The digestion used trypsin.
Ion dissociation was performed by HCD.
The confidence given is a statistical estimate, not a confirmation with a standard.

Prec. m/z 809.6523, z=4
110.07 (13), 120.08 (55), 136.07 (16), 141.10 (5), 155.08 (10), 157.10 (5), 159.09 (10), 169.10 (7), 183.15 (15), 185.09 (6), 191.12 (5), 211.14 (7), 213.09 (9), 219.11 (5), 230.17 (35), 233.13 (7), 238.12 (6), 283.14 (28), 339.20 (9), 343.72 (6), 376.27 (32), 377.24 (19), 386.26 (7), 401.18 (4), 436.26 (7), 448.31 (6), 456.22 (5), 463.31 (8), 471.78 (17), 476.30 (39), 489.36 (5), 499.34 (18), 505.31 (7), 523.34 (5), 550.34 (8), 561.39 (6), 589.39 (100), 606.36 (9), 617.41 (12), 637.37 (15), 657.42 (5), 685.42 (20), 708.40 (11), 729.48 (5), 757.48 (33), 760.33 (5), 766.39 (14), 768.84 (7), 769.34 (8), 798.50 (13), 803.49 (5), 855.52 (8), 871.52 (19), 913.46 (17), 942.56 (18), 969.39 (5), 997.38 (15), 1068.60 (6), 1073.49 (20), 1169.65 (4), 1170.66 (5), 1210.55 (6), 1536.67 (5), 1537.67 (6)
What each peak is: {"376.27": "y1", "505.31": "y2", "606.36": "y3", "766.39": "y4", "913.46": "y5", "1073.49": "y6", "1210.55": "y7", "1536.67": "y10", "768.84": "y10²⁺", "377.24": "b1", "476.30": "b2", "589.39": "b3", "757.48": "b5", "871.52": "b6", "942.56": "b7", "760.33": "y10-NH3²⁺", "448.31": "a2", "561.39": "a3", "729.48": "a5", "141.10": "PA-CO internal", "157.10": "SP-CO internal", "169.10": "PA internal", "183.15": "LP-CO internal", "185.09": "SP internal", "191.12": "AF-CO internal", "211.14": "LP internal", "213.09": "PD internal", "219.11": "AF internal", "283.14": "PAN internal", "339.20": "PLQ internal", "110.07": "immonium H", "120.08": "immonium F", "230.17": "intact tag", "769.34": "y10²⁺ iso1", "1537.67": "y10 iso1"}
Peptide call: (tmt)-FVLPANAFASPLQNPDNHC(cam)FC(cam)TEK(tmt) (99%)
Modifications: a TMT 6/10/11-plex tag on the N-terminus, carbamidomethylation on C19, carbamidomethylation on C21 and a TMT 6/10/11-plex tag on K24 | Formula: C139[13C]8H221N35[15N]2O41S2 | Calculated monoisotopic mass: 3234.5996 Da | Mass error: -6.0 ppm | Backbone bonds with an ion: 14 of 23 | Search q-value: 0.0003 | Stretches of unproven order: P4-A5, F8-N14, P15-N17